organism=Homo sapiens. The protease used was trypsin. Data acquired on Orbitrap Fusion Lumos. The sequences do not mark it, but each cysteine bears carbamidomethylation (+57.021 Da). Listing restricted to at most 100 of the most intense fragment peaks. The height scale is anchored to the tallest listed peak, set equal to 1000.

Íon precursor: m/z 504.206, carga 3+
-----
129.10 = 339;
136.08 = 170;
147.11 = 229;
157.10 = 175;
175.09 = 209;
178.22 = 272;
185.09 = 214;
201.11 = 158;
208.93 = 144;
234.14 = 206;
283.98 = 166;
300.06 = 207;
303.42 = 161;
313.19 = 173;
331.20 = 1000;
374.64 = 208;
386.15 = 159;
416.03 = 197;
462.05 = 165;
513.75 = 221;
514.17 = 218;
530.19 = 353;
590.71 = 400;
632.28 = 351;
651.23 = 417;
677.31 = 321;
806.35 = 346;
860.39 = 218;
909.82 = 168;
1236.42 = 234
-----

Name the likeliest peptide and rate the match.
SCHEHPMADDPSK [confident, 99%]

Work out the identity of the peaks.
  129.10 y(1)-H2O
  147.11 y(1)
  157.10 y(3)-H2O^2
  185.09 int. PS
  234.14 y(2)
  313.19 y(3)-H2O
  331.20 y(3)
  374.64 b(6)^2
  514.17 b(4)
  530.19 int. PMADD
  590.71 b(10)^2
  632.28 y(6)
  651.23 b(5)
  860.39 y(8)